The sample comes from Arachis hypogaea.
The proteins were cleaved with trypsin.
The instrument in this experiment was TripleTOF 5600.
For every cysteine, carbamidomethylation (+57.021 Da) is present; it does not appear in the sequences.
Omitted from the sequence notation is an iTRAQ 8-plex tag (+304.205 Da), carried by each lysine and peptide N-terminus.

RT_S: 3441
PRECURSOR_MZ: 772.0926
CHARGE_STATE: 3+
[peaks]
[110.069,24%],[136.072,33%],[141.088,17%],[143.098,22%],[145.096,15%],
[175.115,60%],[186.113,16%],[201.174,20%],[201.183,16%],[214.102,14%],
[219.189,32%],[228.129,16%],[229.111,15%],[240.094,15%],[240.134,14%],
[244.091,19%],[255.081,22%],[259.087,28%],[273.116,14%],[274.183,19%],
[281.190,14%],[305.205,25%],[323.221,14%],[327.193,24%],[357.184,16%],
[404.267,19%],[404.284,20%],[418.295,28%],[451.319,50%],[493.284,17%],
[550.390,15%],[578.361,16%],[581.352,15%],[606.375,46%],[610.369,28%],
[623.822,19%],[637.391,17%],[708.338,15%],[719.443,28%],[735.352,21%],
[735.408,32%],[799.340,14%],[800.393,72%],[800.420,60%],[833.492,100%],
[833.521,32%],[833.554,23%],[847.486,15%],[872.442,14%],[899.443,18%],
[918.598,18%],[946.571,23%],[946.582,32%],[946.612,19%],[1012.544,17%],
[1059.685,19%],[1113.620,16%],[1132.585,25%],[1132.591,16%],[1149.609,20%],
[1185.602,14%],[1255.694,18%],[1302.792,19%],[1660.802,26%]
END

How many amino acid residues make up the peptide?
It contains 19 residues.

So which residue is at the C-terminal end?
That is arginine (R).

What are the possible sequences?
STLLNLLAGDLVPNEGEVR (firm)

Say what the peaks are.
{"833.492": "b(5)", "800.393": "y(7)", "175.115": "y(1)", "606.375": "b(3)", "946.582": "b(6)", "719.443": "b(4)", "274.183": "y(2)", "1059.685": "b(7)", "244.091": "internal-AGD", "899.443": "y(8)", "1012.544": "y(9)", "493.284": "b(2)"}